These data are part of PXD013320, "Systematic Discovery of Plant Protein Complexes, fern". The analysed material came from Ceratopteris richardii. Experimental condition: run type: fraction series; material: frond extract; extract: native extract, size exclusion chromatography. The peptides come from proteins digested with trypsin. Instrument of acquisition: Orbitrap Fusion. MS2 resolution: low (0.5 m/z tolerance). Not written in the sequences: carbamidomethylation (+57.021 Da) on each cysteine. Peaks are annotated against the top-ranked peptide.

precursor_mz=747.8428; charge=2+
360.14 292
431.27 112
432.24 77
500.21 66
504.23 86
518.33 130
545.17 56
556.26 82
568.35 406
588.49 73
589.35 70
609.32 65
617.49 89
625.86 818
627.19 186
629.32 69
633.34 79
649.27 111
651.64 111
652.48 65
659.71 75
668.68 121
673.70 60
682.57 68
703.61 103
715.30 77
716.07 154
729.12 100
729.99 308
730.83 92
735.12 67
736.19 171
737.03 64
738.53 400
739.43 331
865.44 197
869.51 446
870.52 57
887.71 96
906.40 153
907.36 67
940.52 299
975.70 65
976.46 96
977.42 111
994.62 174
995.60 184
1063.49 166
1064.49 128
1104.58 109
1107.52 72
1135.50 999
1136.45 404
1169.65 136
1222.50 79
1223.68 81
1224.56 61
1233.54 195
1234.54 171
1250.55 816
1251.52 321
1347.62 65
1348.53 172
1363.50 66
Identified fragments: b3 at 360.14; y4 at 504.23; y9^2+ at 568.35; y10^2+ at 625.86; y5 at 633.34; y11^2+ at 682.57; precursor-18^2+ at 738.53; y7-18 at 906.40; b9 at 1104.58; y9 at 1135.50; y9 13C at 1136.45; b10 at 1233.54; b10 13C at 1234.54; y10 at 1250.55; y10 13C at 1251.52; b11 at 1348.53; y11 at 1363.50
Likeliest peptide: MIDPNYQELEDK
Confidence: very high, 99%
Molecular formula: C64H99N15O24S; Calculated mass: 1493.6708 Da; Precursor mass error: +0.2 ppm; Share of listed intensity explained: 50%; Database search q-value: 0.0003; Source protein: Pirin-like protein (KP509_05G030000, A0A8T2UPZ2); Protein positions: 204-215; Organism: Ceratopteris richardii; Observed mass: 1493.671 Da